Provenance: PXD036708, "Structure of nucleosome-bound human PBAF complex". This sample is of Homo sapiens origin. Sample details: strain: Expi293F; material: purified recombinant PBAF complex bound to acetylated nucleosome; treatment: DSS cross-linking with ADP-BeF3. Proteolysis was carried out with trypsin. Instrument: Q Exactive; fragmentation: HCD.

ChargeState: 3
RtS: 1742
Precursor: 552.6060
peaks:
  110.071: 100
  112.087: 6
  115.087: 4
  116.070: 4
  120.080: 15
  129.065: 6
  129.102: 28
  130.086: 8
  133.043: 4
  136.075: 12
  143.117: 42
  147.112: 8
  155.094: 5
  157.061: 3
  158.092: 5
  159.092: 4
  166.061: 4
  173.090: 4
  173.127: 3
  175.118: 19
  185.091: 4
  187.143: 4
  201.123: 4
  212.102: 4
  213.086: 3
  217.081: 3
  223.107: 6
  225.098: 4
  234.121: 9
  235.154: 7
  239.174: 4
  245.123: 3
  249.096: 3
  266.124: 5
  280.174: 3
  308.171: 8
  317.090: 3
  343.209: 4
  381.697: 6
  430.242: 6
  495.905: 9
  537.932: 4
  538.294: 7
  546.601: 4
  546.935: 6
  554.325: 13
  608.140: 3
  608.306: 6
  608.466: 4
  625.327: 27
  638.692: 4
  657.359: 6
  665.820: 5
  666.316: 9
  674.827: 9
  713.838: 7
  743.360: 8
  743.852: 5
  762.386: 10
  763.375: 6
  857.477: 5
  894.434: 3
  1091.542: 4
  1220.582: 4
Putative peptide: (+57.02)-IHQESELHSYLSR
Confidence: 80%
Also possible: IH(+57.02)QESELHSYLSR (5%)
The fragments leave the site open.
Protein match: E3 ubiquitin-protein ligase CHIP (STUB1, Q9UNE7)
Protein positions: 155-167
Explained peaks for the first candidate:
y1 175.118
y4 538.294
y5 625.327
y6 762.386
y6++ 381.697
y9 1091.542
y10 1220.582
y11++ 674.827
y12++ 743.360
y12+++ 495.905
b2 308.171
b7 894.434
y1-NH3 158.092
y2-NH3 245.123
y5-NH3 608.306
y11-H2O++ 665.820
y11-NH3++ 666.316
a1 143.117
a2 280.174
prec-H2O+++ 546.601
prec-NH3+++ 546.935
internal LS-CO 173.127
internal LS 201.123
internal ES 217.081
internal HS 225.098
internal HQ 266.124
imm(H) 110.071
imm(R-NH3) 112.087
imm(Y) 136.075